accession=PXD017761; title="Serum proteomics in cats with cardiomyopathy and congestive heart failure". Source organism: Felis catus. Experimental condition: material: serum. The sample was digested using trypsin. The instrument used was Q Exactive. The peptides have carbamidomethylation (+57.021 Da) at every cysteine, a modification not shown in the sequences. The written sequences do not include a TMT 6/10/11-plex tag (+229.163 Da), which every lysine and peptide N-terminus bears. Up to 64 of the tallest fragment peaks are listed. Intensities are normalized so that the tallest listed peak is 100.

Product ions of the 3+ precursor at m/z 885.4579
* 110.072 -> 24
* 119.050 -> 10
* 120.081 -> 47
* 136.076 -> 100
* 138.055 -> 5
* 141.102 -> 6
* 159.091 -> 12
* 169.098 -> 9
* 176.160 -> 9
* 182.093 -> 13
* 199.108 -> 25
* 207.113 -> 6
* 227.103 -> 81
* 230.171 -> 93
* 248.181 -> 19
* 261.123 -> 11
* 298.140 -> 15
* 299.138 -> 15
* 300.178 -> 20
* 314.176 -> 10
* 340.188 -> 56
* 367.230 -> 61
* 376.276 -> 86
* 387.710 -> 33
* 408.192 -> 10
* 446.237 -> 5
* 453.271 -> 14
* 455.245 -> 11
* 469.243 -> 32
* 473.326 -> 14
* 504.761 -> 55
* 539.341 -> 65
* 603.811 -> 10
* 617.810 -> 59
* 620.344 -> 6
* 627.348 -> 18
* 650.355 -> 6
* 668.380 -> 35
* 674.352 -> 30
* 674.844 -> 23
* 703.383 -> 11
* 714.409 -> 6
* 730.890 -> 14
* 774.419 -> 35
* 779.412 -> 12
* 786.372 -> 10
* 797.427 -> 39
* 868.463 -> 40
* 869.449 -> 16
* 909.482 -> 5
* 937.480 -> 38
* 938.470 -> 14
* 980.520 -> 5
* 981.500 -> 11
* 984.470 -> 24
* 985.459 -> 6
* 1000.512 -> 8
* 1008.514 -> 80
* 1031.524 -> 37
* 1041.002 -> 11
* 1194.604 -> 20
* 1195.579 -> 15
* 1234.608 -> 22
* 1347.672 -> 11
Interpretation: HPYFYAPELLYYAEEYK
Estimated confidence: 0.99
Next best: none close
Theoretical neutral mass: 2653.3510 Da
Error: +0.3 ppm
Bond coverage: 14 of 16
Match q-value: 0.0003
Protein: Albumin (ALB, P49064)
Residues: 170-186
Organism: Felis catus
Residues the ladder does not order: P2-Y3, P7-E8
Explained peaks:
* 136.08 = Y immonium
* 230.17 = whole tag
* 376.28 = y1
* 227.10 = internal PE
* 1008.51 = b6
* 539.34 = y2
* 367.23 = b1
* 617.81 = b8^2+
* 340.19 = internal PEL
* 504.76 = b6^2+
* 120.08 = F immonium
* 868.46 = y5
* 797.43 = y4
* 937.48 = b5
* 1031.52 = y6
* 668.38 = y3
* 774.42 = b4
* 387.71 = b4^2+
* 469.24 = b5^2+
* 674.35 = b9^2+
* 199.11 = internal PE-CO
* 110.07 = H immonium
* 1234.61 = b8
* 1194.60 = y7
* 627.35 = b3
* 298.14 = internal APE
* 453.27 = internal PELL
* 730.89 = b10^2+
* 779.41 = y4-H2O
* 261.12 = internal PY
* 314.18 = b3^2+
* 408.19 = internal PYF
* 169.10 = internal AP
* 141.10 = internal AP-CO
* 980.52 = a6
* 909.48 = a5